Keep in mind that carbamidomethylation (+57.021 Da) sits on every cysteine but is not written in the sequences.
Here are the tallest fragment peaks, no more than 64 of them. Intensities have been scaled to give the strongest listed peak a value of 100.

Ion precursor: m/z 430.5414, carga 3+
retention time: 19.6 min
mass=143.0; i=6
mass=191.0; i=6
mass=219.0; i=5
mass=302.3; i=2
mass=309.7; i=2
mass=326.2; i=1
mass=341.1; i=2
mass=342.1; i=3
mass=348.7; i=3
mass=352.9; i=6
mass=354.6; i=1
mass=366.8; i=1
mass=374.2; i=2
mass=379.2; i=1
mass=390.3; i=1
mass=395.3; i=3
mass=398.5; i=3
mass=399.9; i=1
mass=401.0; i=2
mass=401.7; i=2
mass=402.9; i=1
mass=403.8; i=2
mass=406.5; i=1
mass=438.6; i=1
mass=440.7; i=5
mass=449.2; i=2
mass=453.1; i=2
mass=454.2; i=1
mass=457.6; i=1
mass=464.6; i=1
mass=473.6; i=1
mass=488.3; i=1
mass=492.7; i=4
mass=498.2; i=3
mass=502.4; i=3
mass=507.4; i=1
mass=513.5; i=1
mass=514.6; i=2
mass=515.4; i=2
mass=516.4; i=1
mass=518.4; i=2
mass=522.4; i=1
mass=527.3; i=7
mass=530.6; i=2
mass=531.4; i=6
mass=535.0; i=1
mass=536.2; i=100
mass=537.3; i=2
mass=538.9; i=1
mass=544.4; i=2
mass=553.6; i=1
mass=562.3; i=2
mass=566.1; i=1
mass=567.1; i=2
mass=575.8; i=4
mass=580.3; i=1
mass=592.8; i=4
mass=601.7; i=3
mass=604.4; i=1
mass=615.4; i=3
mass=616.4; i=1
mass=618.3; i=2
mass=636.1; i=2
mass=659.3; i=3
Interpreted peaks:
659.3 → y7
492.7 → y10²⁺ +STH
536.2 → y11²⁺ +S
601.7 → y12²⁺ +M
219.0 → b2 +SM
191.0 → a2
Likeliest peptide: SMSSTHGSPSALK [very strong]
Molecular formula: C52H88N16O20S
Bond coverage: 4 of 12
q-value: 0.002
Taxon: Mus musculus
Neutral mass: 1288.602 Da
Order not fixed by the main ion series: S4-H6, G7-K13

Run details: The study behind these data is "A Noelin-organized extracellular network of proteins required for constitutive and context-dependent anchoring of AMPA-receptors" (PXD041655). Species in the dataset: Mus musculus and Rattus norvegicus. Recorded for this sample: method: Orbitrap Elite, nanoLC-MS/MS, CID top-10, positive; genotype: wild type; treatment: affinity purification with anti-GluA1-4 antibody mix. Protease: trypsin. Fragmentation technique: CID. Fragments were measured at unit resolution, so match them within 0.5 m/z.